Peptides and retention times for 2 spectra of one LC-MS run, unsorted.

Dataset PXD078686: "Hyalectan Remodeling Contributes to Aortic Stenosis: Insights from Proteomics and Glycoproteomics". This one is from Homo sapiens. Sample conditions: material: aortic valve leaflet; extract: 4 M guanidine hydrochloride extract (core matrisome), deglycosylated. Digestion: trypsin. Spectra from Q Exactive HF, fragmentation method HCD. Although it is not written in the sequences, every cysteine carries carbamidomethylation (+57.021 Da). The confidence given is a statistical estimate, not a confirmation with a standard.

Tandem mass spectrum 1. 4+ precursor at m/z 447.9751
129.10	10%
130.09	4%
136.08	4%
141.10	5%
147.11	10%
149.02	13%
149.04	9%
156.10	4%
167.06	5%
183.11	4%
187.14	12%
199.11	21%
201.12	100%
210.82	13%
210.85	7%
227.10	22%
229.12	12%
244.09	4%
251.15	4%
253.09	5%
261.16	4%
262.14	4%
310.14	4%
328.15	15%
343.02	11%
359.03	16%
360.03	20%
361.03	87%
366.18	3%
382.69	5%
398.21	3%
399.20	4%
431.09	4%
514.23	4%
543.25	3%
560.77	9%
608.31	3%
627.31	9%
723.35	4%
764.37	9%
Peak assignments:
m/z 147.11: y1
m/z 262.14: y2
m/z 399.20: y3
m/z 514.23: y4
m/z 627.31: y5
m/z 764.37: y6
m/z 382.69: y6 2+
m/z 560.77: y9 2+
m/z 229.12: b2
m/z 129.10: y1-H2O
m/z 130.09: y1-NH3
m/z 608.31: y10-H2O 2+
m/z 723.35: y12-H2O 2+
m/z 201.12: a2
m/z 310.14: PET-H2O internal
m/z 328.15: PET internal
m/z 366.18: HLD internal
Putative peptide: DLPETLNELHLDHN[Deamidated]K [95%]
RT: 54.3 min

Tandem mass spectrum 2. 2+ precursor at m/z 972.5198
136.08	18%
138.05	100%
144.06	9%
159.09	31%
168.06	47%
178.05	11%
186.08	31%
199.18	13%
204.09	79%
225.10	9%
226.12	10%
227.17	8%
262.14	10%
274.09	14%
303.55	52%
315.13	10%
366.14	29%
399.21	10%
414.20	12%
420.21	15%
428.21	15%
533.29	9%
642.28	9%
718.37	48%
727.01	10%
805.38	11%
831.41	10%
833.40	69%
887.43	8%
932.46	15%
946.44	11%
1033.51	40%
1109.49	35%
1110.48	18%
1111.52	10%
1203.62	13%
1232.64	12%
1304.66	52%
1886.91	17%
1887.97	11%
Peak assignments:
m/z 262.14: y2
m/z 420.21: y4
m/z 533.29: y5
m/z 718.37: y7
m/z 833.40: y8
m/z 932.46: y9
m/z 1033.51: y10
m/z 1203.62: y12
m/z 1304.66: y13
m/z 227.17: b2
m/z 199.18: a2
m/z 315.13: QDA internal
m/z 414.20: QDAV internal
m/z 428.21: IQDA internal
Putative peptide: LIQDAVTGLTVN[Deamidated]GQITGDK [99%]
RT: 66.3 min